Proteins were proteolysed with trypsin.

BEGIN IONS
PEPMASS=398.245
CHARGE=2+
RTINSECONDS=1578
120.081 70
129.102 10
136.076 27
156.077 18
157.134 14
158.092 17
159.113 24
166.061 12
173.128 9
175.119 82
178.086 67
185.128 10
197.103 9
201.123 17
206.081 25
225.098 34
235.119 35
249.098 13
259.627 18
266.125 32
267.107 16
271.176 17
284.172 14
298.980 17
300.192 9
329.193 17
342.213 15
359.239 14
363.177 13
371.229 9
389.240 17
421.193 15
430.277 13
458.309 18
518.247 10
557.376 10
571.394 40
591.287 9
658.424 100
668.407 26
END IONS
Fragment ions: y1-17 (158.09), y1 (175.12), a2 (197.10), b2 (225.10), y2-17 (271.18), internal SLV (300.19), y3-17 (342.21), y3 (359.24), internal SLVA (371.23), prec-18(2+) (389.24), y4 (458.31), y5 (571.39), y6 (658.42)
Suggested sequence: HSLVAIR
Confidence: confident, 99%
Formula: C35H62N12O9 | Theoretical neutral mass: 794.4763 Da | Explained intensity: 41% | Bond coverage: 5 of 6 | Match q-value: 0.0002 | Protein: Ribosomal RNA methyltransferase FtsJ domain-containing protein (PTSG_04250, F2U711) | Residues: 495-501 | Organism: Salpingoeca rosetta | Observed mass: 794.475 Da | Residues whose order the peaks leave open: A5-I6